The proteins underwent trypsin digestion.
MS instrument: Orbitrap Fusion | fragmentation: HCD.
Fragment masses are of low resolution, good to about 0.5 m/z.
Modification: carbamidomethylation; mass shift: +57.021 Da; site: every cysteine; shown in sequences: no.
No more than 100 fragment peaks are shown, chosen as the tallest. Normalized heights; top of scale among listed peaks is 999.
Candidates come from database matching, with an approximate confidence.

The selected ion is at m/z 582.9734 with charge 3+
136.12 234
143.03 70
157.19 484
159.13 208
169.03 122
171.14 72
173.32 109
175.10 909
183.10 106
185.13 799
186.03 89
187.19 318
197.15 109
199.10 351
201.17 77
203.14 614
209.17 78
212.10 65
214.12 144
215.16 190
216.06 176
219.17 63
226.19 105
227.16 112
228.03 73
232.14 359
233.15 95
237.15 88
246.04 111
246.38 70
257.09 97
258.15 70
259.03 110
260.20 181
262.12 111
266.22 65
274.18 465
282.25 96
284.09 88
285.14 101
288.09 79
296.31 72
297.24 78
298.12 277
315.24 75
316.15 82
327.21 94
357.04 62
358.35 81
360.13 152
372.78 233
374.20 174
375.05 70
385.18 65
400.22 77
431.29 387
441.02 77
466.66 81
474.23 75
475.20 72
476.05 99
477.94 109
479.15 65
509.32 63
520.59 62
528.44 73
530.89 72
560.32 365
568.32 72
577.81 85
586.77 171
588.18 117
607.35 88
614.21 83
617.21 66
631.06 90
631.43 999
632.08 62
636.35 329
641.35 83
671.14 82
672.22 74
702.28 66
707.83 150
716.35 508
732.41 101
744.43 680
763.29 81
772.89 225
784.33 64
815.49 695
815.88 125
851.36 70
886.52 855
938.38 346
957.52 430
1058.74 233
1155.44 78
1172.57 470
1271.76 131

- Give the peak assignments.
  175.10 -> y(1) | 360.13 -> y(3) | 431.29 -> y(4) | 560.32 -> y(5) | 631.43 -> y(6) | 744.43 -> y(7) | 372.78 -> y(7)²⁺ | 815.49 -> y(8) | 886.52 -> y(9) | 957.52 -> y(10) | 1058.74 -> y(11) | 1172.57 -> y(12) | 586.77 -> y(12)²⁺ | 1271.76 -> y(13) | 636.35 -> y(13)²⁺ | 716.35 -> y(14)²⁺ | 477.94 -> y(14)³⁺ | 772.89 -> y(15)²⁺ | 203.14 -> b(2) | 466.66 -> b(9)²⁺ | 157.19 -> y(1)-H2O | 285.14 -> y(2)-H2O | 185.13 -> b(2)-H2O | 298.12 -> b(3)-H2O | 316.15 -> b(3) or y(6)²⁺

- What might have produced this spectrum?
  {"TTLCVNTAAALAEAGKR": "99%"}

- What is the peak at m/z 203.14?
  For m/z 203.14, the assignment is b(2): the first 2 residues (TT), charge 1+.

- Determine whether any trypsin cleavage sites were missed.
  Number missed: 1, directly after K16.